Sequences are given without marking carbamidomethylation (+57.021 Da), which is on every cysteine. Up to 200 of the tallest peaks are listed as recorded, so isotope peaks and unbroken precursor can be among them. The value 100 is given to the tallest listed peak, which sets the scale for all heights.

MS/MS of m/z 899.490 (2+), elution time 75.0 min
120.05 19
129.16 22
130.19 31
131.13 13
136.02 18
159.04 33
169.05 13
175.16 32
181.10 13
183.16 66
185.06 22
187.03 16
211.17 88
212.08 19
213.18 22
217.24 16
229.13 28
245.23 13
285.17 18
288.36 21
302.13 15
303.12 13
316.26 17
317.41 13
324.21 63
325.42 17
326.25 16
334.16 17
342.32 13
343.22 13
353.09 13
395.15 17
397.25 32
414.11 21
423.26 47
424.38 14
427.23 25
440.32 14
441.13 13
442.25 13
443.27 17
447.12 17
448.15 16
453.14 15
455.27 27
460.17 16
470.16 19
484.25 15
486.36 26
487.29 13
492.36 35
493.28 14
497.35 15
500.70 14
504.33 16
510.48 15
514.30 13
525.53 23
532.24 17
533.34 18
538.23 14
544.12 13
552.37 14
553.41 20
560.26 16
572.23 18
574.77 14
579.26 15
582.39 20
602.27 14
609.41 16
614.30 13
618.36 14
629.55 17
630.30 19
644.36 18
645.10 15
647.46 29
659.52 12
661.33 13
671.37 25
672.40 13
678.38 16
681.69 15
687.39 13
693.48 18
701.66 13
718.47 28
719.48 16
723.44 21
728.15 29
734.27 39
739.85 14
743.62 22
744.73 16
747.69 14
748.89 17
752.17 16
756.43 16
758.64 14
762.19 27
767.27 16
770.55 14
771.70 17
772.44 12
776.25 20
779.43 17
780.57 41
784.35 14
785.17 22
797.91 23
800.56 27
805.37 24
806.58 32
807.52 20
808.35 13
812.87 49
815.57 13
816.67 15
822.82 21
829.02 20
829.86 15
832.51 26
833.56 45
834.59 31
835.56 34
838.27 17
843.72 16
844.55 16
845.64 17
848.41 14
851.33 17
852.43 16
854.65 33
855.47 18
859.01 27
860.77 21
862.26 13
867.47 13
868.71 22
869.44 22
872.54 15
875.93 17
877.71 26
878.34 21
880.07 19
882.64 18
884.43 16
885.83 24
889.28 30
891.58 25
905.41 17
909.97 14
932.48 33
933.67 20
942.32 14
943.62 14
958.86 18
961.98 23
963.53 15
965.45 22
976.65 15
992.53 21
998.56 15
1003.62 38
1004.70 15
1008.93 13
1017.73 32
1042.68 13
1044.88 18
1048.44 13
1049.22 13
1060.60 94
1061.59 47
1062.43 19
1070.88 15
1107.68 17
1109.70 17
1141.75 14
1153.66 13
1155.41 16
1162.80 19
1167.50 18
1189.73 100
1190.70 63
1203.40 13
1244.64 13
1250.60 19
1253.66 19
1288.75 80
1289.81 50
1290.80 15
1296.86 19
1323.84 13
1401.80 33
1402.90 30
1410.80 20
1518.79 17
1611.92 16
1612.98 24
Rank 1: SVPIIVEGAVDASGQSLR
Probability correct: 0.99
Formula: C77H132N22O27
Matched intensity: 24%
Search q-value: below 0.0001
Taxon: Toxoplasma gondii
Observed mass: 1796.965 Da
Stretches of unproven order: S1-V2, P3-I4, S13-S16
Marked peaks:
159.04 → a2
175.16 → y1
288.36 → y2
397.25 → b4
486.36 → y4-NH3
492.36 → b5-H2O
493.28 → b5-H2O isotope
510.48 → b5
609.41 → b6
647.46 → y6
718.47 → y7
719.48 → y7 isotope
806.58 → y16++
833.56 → y8
834.59 → y8 isotope
932.48 → y9
933.67 → y9 isotope
1003.62 → y10
1004.70 → y10 isotope
1060.60 → y11
1061.59 → y11 isotope
1189.73 → y12
1190.70 → y12 isotope
1288.75 → y13
1289.81 → y13 isotope
1401.80 → y14
1402.90 → y14 isotope
1611.92 → y16

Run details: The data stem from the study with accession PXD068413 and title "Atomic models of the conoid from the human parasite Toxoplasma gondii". Origin (species): Toxoplasma gondii. Cleavage enzyme: trypsin. For these measurements the instrument was Orbitrap Eclipse. The fragment scans are low resolution (about ±0.5 m/z).